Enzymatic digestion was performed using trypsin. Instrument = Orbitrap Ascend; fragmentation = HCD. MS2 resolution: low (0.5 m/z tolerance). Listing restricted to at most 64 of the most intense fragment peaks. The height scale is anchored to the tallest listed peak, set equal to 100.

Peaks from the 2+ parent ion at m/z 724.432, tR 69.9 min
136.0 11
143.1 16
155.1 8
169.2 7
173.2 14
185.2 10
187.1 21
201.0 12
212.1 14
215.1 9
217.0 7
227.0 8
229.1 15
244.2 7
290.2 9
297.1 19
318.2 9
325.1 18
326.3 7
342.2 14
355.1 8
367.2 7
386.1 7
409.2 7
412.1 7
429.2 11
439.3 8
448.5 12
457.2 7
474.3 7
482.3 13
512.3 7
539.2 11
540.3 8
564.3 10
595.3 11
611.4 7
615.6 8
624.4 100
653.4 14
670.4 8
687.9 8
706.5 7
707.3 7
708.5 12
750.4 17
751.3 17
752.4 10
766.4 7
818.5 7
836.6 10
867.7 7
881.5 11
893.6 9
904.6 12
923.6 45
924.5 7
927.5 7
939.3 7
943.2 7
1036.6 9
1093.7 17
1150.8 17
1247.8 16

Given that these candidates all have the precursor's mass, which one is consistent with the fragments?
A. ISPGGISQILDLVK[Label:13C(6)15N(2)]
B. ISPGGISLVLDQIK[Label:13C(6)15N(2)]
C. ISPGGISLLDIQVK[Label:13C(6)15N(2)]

Best fit: A
Matching b and y ions: 15 for A, 11 for B and 11 for C.

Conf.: near certain
Peaks accounted for:
mz,ion
155.1,y1
173.2,a2
201.0,b2
367.2,y3
482.3,y4
595.3,y5 or b7-NH3
615.6,y12-H2O++
624.4,y12++
708.5,y6
836.6,y7
923.6,y8
924.5,y8 iso1
1036.6,y9
1093.7,y10
1150.8,y11
1247.8,y12